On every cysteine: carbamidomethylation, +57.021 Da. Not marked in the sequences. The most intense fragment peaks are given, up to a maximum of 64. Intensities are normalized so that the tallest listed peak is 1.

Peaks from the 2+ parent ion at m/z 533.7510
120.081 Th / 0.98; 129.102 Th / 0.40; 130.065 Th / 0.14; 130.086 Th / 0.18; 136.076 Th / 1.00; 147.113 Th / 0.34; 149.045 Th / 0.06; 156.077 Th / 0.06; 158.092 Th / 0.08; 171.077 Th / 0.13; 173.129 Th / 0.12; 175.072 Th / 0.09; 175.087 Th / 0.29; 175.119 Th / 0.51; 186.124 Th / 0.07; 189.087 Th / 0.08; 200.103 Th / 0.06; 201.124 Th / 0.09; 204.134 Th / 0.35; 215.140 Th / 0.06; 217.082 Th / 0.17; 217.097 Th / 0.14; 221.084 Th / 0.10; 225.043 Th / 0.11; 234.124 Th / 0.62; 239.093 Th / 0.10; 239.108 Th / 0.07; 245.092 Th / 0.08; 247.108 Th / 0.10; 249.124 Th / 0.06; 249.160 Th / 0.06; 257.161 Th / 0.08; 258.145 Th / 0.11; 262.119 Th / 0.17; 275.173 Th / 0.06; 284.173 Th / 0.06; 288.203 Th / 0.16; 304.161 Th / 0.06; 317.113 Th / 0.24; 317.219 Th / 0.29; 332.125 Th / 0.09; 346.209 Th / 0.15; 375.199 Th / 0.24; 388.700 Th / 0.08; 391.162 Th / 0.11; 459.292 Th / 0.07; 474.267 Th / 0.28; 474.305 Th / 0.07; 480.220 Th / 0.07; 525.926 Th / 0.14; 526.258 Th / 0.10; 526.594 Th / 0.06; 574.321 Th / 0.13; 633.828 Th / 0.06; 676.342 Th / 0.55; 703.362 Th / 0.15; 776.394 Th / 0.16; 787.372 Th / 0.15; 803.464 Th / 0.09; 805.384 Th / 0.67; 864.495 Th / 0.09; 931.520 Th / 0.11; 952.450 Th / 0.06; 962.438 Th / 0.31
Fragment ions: 175.119 is y1+ +R | 304.161 is y2+ +E | 375.199 is y3+ +A | 474.267 is y4+ +V | 676.342 is y5+ +W(ox) | 805.384 is y6+ +E | 952.450 is y7+ +F | 262.119 is b2+ +NF | 391.162 is b3+ +E | 158.092 is y1-NH3+ | 787.372 is y6-H2O+ | 245.092 is b2-NH3+ | 234.124 is a2+ | 120.081 is immonium F
Top hit: NFEW(ox)VAER, highly likely, 90%
Theoretical neutral mass: 1065.4880 Da
Mass error: -0.5 ppm
Explained intensity: 38%
From protein: Bifunctional phosphoribosylaminoimidazole carboxylase/phosphoribosylaminoimidazole succinocarboxamide synthetase (PAICS, P22234)
Stretches of unproven order: none

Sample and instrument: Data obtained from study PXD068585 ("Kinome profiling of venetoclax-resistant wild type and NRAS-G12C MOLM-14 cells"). Sample source (organism): Homo sapiens. Sample conditions: strain: MOLM-14; material: cells; genotype: NRAS G12C; extract: multiplexed kinase inhibitor bead enrichment. Peptides were produced with trypsin as the protease. Fragmentation: HCD; instrument: Q Exactive HF.